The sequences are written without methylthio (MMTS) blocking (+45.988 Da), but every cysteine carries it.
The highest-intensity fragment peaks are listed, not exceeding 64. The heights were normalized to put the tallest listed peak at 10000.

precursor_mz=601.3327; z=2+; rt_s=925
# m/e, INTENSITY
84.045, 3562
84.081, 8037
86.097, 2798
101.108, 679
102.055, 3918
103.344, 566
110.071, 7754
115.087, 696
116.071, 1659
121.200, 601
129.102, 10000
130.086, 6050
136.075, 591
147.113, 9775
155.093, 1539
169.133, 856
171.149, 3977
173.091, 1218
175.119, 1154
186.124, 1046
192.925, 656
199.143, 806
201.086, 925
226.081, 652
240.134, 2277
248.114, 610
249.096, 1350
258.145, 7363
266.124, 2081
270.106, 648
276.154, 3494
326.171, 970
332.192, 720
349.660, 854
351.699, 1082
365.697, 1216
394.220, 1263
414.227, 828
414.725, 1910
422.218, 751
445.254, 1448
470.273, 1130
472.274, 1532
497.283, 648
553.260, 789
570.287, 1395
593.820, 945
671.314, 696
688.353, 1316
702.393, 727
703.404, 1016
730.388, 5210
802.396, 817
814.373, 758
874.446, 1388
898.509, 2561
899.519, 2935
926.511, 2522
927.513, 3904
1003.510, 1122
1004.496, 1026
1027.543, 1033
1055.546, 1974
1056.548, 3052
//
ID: VVDRPYPVEK, probability 99%
Modified residues: none; Formula: C55H88N14O16; Monoisotopic mass: 1200.6503 Da; Explained intensity: 59%; Backbone bonds with an ion: 6 of 9; Species: Diaphorina citri; Observed mass: 1200.651 Da
Explained peaks: 129.10 y1-H2O; 147.11 y1; 84.08 Imm-K-NH3; 258.15 y2-H2O; 130.09 y1-NH3; 730.39 b6; 171.15 a2; 102.06 Imm-E; 84.05 Imm-E-H2O; 276.15 y2; 899.52 a8 13C; 898.51 a8; 926.51 b8; 1055.55 b9; 472.27 y4; 365.70 b6++; 470.27 b4; 1003.51 y8; 326.17 int PVE; 414.23 b7++; 199.14 b2; 702.39 a6; 101.11 Imm-K; 136.08 Imm-Y

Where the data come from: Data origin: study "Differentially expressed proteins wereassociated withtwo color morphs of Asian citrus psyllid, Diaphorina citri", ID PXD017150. Organism(s): Diaphorina citri. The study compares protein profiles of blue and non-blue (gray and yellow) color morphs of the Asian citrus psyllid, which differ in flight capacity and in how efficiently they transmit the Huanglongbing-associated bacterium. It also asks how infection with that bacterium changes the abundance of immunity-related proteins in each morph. Enzymatic digestion was performed using trypsin. Mass spectrometer used: Q Exactive.